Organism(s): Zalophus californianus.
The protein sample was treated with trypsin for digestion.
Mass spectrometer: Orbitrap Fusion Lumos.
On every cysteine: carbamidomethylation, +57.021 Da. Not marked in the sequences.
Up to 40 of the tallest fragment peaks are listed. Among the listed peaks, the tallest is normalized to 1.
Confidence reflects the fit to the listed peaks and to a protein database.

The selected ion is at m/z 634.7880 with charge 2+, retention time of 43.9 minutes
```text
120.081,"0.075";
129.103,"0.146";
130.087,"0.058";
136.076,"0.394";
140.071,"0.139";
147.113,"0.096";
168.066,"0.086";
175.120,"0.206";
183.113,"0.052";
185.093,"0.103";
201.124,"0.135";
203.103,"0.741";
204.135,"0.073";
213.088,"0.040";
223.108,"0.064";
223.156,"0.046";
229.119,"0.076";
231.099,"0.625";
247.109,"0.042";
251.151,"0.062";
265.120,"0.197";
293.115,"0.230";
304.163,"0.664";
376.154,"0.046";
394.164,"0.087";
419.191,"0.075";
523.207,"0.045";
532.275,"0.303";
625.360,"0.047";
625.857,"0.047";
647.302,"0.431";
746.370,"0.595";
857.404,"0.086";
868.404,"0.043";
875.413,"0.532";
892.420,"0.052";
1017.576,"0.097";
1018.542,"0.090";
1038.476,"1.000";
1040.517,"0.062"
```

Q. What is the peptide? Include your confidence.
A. TEYEVDLDER (high, 99%)

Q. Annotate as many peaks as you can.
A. 175.120 (y1) | 304.163 (y2) | 419.191 (y3) | 532.275 (y4) | 647.302 (y5) | 746.370 (y6) | 875.413 (y7) | 1038.476 (y8) | 231.099 (b2) | 394.164 (b3) | 523.207 (b4) | 857.404 (y7-18) | 213.088 (b2-18) | 376.154 (b3-18) | 203.103 (a2) | 201.124 (internal EV-28) | 229.119 (internal EV) | 265.120 (internal EY-28) | 293.115 (internal EY) | 136.076 (immonium Y)

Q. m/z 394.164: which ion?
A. m/z: 394.164 | Ion: b3 | Description: the first 3 residues (TEY), charge 1+

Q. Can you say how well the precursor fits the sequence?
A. The mass error is +3.6 ppm, as the calculated m/z is 634.7857.